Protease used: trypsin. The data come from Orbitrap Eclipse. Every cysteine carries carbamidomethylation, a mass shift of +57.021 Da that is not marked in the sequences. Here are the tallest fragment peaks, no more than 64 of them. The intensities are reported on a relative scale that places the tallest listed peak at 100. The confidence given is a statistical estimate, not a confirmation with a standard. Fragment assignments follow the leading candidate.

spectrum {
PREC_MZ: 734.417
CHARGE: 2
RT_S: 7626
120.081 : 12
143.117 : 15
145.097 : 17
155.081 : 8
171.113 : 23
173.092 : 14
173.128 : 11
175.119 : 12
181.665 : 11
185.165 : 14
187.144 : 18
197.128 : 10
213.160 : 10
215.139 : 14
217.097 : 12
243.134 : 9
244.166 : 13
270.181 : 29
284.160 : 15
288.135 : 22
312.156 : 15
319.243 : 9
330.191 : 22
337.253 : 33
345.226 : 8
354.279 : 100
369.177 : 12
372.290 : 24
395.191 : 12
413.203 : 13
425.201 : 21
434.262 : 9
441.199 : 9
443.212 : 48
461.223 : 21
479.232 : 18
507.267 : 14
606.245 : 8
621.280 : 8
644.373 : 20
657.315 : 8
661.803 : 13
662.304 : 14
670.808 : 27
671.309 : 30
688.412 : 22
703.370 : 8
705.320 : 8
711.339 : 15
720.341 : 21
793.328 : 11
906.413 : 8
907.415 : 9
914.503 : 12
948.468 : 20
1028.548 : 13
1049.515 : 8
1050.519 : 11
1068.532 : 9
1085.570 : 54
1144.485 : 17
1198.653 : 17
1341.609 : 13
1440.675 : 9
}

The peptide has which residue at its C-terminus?
Residue: arginine (R).

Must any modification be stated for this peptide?
Nope.

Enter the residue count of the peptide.
Number of residues: 15.

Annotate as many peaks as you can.
- 175.119: y1
- 345.226: y3
- 644.373: y6
- 914.503: y9
- 1028.548: y10
- 1085.570: y11
- 1198.653: y12
- 171.113: b2
- 270.181: b3
- 143.117: a2

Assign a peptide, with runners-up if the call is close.
AVVIGNGNVALDVAR
Probability correct: 0.99